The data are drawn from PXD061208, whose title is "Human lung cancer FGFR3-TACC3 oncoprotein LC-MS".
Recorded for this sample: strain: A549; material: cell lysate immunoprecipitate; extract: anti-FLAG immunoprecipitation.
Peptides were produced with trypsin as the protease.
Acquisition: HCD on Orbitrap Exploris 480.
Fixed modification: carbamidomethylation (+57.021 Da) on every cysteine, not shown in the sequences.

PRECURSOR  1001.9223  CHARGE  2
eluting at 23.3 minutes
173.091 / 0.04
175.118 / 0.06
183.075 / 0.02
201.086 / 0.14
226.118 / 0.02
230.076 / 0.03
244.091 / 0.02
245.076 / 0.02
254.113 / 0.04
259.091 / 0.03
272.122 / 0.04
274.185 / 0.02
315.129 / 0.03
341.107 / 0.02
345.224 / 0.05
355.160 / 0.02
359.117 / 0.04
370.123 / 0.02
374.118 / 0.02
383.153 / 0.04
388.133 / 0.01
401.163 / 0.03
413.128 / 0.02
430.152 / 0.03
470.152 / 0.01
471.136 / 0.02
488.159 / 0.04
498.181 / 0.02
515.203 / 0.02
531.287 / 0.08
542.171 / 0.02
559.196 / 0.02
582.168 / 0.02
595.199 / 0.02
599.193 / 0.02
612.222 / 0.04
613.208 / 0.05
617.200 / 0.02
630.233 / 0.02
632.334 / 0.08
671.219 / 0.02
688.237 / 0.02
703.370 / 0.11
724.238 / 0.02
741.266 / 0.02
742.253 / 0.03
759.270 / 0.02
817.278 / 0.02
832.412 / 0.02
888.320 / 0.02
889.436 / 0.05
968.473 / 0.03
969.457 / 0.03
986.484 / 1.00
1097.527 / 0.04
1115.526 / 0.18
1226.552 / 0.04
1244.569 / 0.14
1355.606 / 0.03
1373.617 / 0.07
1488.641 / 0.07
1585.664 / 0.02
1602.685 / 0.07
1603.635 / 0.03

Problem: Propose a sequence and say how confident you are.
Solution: {"EAAENDEEEPGEATGEAVR": "almost certain"}

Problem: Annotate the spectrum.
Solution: {"a(2)": 173.091, "y(1)": 175.118, "b(2)-H2O": 183.075, "b(2)": 201.086, "int ND": 230.076, "int EN": 244.091, "int DE": 245.076, "b(3)-H2O": 254.113, "int EE": 259.091, "b(3)": 272.122, "y(2)": 274.185, "int AEN": 315.129, "int END-H2O": 341.107, "y(3)": 345.224, "int PGEA": 355.160, "int END": 359.117, "int EEE-H2O": 370.123, "int DEE": 374.118, "b(4)-H2O": 383.153, "int EEE": 388.133, "b(4)": 401.163, "int AEND": 430.152, "int ENDE": 488.159, "b(5)-NH3": 498.181, "b(5)": 515.203, "y(5)": 531.287, "b(6)-H2O": 612.222, "b(6)-NH3": 613.208, "b(6)": 630.233, "y(6)": 632.334, "y(7)": 703.370, "b(7)-H2O": 741.266, "b(7)-NH3": 742.253, "b(7)": 759.270, "y(8)": 832.412, "b(8)": 888.320, "y(9)": 889.436, "y(10)-H2O": 968.473, "y(10)-NH3": 969.457, "y(10)": 986.484, "y(11)-H2O": 1097.527, "y(11)": 1115.526, "y(12)-H2O": 1226.552, "y(12)": 1244.569, "y(13)-H2O": 1355.606, "y(13)": 1373.617, "y(14)": 1488.641, "y(15)-NH3": 1585.664, "y(15)": 1602.685}

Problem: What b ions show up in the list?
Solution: b2, b3, b4, b5, b6, b7 and b8.

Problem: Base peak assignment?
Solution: mz=986.484; ion=y(10); description=the last 10 residues (PGEATGEAVR), charge 1+

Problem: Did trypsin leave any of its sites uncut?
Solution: None.